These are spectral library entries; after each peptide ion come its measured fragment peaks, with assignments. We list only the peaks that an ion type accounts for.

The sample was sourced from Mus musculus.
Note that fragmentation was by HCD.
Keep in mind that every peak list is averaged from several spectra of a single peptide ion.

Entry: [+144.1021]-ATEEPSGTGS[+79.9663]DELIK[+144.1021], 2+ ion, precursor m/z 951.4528
145.109 21 tag ion
188.151 17 a1
216.146 25 b1
231.097 3 internal TE
289.199 3 a2
291.215 62 y1
299.184 4 b2-18
317.194 15 b2
360.139 3 internal TEE
404.298 26 y2
418.241 10 a3
428.225 8 b3-18
446.236 53 b3
517.382 16 y3
547.284 16 a4
557.268 9 b4-18
575.279 100 b4
615.328 3 y11-98^2+
628.415 7 y4-18
646.424 23 y4
672.331 5 b5
741.354 3 b6-18
759.362 4 b6
761.453 6 y5
798.368 4 b7-18
816.385 3 b7
830.474 4 y6-98
887.494 11 y7-98
899.421 3 b8-18
902.463 39 p-98^2+
917.433 3 b8
988.541 5 y8-98
1045.564 9 y9-98
1132.591 7 y10-98
1158.499 4 b11-98
1229.647 55 y11-98
1287.542 4 b12-98
1327.623 3 y11
1358.692 5 y12-98
1400.629 4 b13-98
1487.729 3 y13-98
1513.708 3 b14-98
1588.775 5 y14-98
Conf.: 0.99

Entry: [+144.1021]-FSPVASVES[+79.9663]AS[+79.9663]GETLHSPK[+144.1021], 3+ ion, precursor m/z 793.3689
102.055 6 Imm-E
110.071 30 Imm-H
120.081 5 Imm-F
145.109 35 tag ion
169.133 10 internal PV-28
185.092 4 internal SP
197.128 7 internal PV
225.098 6 internal HS
264.182 7 a1
266.149 5 internal SPV-18
268.165 7 internal PVA
284.160 5 internal SPV
291.215 39 y1
292.178 18 b1
297.677 11 y4-18^2+
306.682 17 y4^2+
355.197 7 internal SPVA
379.209 20 b2
388.267 100 y2
413.748 6 y6^2+
457.291 6 y3-18
475.300 45 y3
506.781 6 y8^2+
541.292 5 y9-98^2+
547.335 7 a4
575.331 24 b4
576.810 5 y10-98^2+
594.349 8 y4-18
612.359 22 y4
646.368 26 b5
715.389 17 b6-18
725.440 4 y5
733.399 12 b6
760.713 4 p-98^3+
814.459 11 b7-18
826.491 7 y6
832.469 5 b7
961.509 5 b8
1081.577 4 y9-98
Conf.: 0.99

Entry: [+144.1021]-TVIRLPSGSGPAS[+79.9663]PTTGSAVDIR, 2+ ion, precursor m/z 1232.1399
112.087 3 Imm-R-17
145.108 6 tag ion
158.092 1 y1-17
175.119 20 y1
246.158 1 b1
271.176 4 y2-17
288.203 100 y2
345.225 3 b2
403.229 3 y3
597.387 8 b4-17
614.412 8 b4
699.498 1 a5
710.465 4 b5-17
717.384 4 y7
727.494 3 b5
818.435 3 y8
954.492 1 y20-98^2+
968.593 1 b8
1016.538 21 y10
1039.549 1 b21-98^2+
1040.033 2 b21-98^2+ isotope
1112.644 1 b10
1183.153 69 p-98^2+
1223.125 2 p-18^2+
1349.769 15 b13-98
1638.823 6 y18-98
2078.114 15 b21-98
Conf.: 0.98

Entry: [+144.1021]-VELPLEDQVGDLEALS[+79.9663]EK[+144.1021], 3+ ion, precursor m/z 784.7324
101.071 10 Imm-Q
102.055 23 Imm-E
145.108 24 tag ion
183.149 8 internal LP-28
201.123 7 internal DL-28
211.144 8 internal LP
227.066 11 internal ED-18
229.118 5 internal DL
243.133 9 internal EL
244.092 26 internal DQ
244.176 6 b1
245.076 11 internal ED
272.124 7 internal VGD
291.215 67 y1
340.186 7 internal ELP
373.220 23 b2
402.248 10 y2-18
420.256 18 y2
455.212 12 internal PLED
458.311 7 a3
486.304 100 b3
489.278 32 y3-98
583.270 10 internal PLEDQ
583.356 9 b4
587.253 7 y3
602.362 35 y4-98
673.401 40 y5-98
696.441 44 b5
802.442 23 y6-98
825.483 31 b6
915.527 12 y7-98
940.509 16 b7
1030.551 9 y8-98
1068.572 19 b8
1087.574 38 y9-98
Conf.: 0.99